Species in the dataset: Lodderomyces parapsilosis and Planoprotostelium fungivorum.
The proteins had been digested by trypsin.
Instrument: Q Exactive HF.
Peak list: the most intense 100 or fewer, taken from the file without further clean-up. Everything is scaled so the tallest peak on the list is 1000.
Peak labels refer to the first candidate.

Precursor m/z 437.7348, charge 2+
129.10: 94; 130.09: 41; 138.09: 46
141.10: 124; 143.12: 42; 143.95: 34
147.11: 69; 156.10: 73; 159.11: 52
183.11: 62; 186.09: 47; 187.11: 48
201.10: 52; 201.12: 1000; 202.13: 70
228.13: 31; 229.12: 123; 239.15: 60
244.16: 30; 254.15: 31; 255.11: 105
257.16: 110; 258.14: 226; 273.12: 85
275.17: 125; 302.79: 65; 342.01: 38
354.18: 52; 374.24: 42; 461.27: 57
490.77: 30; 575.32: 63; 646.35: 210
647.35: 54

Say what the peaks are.
y1 +K: 147.11
y2 +Q: 275.17
y3 +V: 374.24
y4 +S: 461.27
y5 +N: 575.32
y6 +A: 646.35
b2 +DL: 229.12
y1-H2O: 129.10
y1-NH3: 130.09
y2-H2O: 257.16
y2-NH3: 258.14
a2: 201.12
SV-CO internal: 159.11
AN internal: 186.09
SV internal: 187.11
VQ internal: 228.13
ANS-H2O internal: 255.11
ANS internal: 273.12
a2 13C: 202.13
y6 13C: 647.35

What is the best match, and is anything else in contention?
DLANSVQK, very strong

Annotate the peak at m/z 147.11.
m/z 147.11: y1, the last residue (K), charge 1+.

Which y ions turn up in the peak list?
y1, y2, y3, y4, y5 and y6.

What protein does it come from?
VWFA domain-containing protein (PROFUN_06232, A0A2P6NE45, Planoprotostelium fungivorum), residues 420 to 427.